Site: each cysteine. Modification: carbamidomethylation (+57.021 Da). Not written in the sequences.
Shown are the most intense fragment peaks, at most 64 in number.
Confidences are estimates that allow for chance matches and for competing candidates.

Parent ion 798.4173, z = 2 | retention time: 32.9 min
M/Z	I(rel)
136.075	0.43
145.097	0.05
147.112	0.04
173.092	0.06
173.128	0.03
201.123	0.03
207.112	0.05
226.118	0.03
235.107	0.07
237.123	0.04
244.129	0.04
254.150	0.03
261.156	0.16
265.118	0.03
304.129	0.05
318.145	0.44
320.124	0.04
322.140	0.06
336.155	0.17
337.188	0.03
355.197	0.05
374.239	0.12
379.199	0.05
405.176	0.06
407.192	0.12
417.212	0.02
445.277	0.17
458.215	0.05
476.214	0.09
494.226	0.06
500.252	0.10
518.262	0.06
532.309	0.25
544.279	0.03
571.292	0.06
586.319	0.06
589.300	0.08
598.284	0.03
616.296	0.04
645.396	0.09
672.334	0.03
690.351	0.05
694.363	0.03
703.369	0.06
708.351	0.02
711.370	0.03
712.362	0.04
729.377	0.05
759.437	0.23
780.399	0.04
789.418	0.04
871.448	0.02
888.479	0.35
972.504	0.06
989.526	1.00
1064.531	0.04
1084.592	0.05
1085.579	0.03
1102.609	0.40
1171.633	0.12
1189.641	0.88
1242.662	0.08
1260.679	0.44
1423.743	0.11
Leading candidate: ATYASLTENLSALNK
How sure: 99%
Next best: -
PTMs: none
Elemental formula: C69H114N18O25
Calculated monoisotopic mass: 1594.8203 Da
Precursor mass error: -0.1 ppm
Explained intensity: 89%
Backbone bonds with an ion: 13 of 14
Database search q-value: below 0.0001
Protein match: Lipoprotein (FEAC_17750, A0A0D8FT10)
Protein positions: 97-111
Species: Ferrimicrobium acidiphilum
Precursor neutral mass: 1594.820 Da
Residues whose order the peaks leave open: A1-T2
Assigned peaks: 989.526 is y9; 1189.641 is y11; 318.145 is b3-18; 1260.679 is y12; 136.075 is immonium Y; 1102.609 is y10; 888.479 is y8; 532.309 is y5; 759.437 is y7; 336.155 is b3; 445.277 is y4; 261.156 is y2; 374.239 is y3; 1171.633 is y11-18; 407.192 is b4; 1423.743 is y13; 476.214 is b5-18; 645.396 is y6; 589.300 is b6-18; 1242.662 is y12-18; 235.107 is internal-YA; 586.319 is y11-18(2+); 703.369 is y13-18(2+); 173.092 is b2; 972.504 is y9-17; 322.140 is internal-YAS; 494.226 is b5; 207.112 is internal-YA-28; 379.199 is a4; 145.097 is a2; 304.129 is internal-YAS-18; 690.351 is b7-18; 1084.592 is y10-18; 1064.531 is b10; 237.123 is internal-TY-28; 789.418 is prec-18(2+); 147.112 is y1; 244.129 is y2-17; 1085.579 is y10-17; 265.118 is internal-TY; 173.128 is internal-SL-28; 201.123 is internal-SL; 708.351 is b7; 871.448 is y8-17

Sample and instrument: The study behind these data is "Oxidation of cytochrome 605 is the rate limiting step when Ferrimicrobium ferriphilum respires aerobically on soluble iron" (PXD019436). This sample is of Ferrimicrobium acidiphilum DSM 19497 origin. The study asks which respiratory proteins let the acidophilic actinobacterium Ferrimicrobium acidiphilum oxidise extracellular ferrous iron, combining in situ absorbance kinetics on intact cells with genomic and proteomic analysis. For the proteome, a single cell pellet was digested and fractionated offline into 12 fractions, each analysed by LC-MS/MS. Sample conditions: strain: DSM 19497; material: cells. The proteins underwent trypsin digestion. Spectra from Orbitrap Fusion, fragmentation method HCD.